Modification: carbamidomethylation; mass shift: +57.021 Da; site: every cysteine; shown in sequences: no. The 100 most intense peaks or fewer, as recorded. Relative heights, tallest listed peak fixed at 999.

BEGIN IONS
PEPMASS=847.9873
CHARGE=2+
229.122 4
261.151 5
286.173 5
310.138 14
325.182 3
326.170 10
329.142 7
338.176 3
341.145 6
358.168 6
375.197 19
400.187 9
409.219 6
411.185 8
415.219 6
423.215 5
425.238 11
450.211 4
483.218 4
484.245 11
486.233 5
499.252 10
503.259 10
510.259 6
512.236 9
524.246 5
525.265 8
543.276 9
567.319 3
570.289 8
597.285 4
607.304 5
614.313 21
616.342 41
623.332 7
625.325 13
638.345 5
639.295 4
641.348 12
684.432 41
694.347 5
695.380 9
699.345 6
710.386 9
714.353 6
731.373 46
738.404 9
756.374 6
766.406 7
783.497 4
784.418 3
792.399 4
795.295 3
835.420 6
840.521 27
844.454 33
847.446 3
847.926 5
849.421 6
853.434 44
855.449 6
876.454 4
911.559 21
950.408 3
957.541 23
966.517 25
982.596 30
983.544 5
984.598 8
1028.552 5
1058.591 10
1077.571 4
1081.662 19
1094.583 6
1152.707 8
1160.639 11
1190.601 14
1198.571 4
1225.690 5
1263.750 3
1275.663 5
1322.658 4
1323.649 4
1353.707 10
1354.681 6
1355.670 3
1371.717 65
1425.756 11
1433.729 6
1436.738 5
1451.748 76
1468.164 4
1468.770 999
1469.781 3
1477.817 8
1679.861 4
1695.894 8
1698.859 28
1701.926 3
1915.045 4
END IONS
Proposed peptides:
1) TIAEQAVAAGVPVEVIK: probable
Calculated mass: 1693.9614 Da; Mass error: -0.8 ppm; Bond coverage: 9 of 16; Protein match: Guanylate cyclase soluble subunit alpha-1 (GUCY1A1, Q02108); Location: 117-133; Organism: Homo sapiens; Neutral mass: 1693.960 Da; Order not shown by the fragments: T1-A3, P12-K17
Fragment matches: b3 (286.173), b4 (415.219), b5-H2O (525.265), b5 (543.276), b6-NH3 (597.285), b6 (614.313), y6 (684.432), b7-H2O (695.380), b8-H2O (766.406), y7 (783.497), b8 (784.418), y8 (840.521), y9 (911.559), y10 (982.596), y11 (1081.662), y12 (1152.707)

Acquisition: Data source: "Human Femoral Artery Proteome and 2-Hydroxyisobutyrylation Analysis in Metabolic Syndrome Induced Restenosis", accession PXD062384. The sample is from Homo sapiens. Peptides were produced with trypsin as the protease. Instrument | timsTOF Pro. Fragments with a clear isotope pattern were recalculated as singly charged ions.